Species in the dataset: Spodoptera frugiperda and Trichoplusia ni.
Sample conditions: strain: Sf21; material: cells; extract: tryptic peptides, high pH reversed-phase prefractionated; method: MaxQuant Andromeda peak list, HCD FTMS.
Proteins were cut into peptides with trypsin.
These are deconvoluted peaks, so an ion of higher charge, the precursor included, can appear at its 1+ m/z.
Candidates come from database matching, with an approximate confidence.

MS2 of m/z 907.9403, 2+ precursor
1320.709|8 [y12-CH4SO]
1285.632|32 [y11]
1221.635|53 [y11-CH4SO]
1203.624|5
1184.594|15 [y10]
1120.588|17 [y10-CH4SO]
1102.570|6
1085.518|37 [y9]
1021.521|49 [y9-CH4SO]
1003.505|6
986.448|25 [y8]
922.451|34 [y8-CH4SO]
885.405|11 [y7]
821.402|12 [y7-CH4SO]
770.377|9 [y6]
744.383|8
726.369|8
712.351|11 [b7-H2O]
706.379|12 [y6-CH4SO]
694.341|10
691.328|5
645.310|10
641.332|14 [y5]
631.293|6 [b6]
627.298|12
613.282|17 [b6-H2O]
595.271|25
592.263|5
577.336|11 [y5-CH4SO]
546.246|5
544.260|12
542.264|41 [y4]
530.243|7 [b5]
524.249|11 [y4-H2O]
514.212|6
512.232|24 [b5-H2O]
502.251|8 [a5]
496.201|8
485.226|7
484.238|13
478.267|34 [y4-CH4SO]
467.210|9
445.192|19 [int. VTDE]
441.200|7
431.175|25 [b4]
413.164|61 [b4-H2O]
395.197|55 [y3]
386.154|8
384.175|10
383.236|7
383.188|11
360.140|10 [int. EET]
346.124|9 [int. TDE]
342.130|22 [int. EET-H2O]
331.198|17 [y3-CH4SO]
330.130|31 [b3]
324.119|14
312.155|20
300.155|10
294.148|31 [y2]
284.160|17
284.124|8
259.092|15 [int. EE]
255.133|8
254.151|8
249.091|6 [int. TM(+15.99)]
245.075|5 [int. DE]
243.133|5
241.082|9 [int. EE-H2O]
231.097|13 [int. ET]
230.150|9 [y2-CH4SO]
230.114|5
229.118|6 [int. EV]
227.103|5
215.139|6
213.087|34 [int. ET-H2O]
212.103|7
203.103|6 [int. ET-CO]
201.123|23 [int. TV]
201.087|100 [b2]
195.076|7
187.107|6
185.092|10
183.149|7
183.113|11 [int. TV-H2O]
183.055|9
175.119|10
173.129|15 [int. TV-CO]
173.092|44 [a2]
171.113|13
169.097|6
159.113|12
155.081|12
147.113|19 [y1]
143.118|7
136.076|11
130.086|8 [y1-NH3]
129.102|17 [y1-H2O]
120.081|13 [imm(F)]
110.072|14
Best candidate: AEETVTVVTDEVFTM(+15.99)K
Confidence: almost certain
Lower-ranked matches: none
Formula: C78H127N17O30S | Theoretical neutral mass: 1813.8655 Da | Mass error: +0.3 ppm | Share of listed intensity explained: 72% | Bond coverage: 14 of 15 | Residues the ladder does not order: A1-E2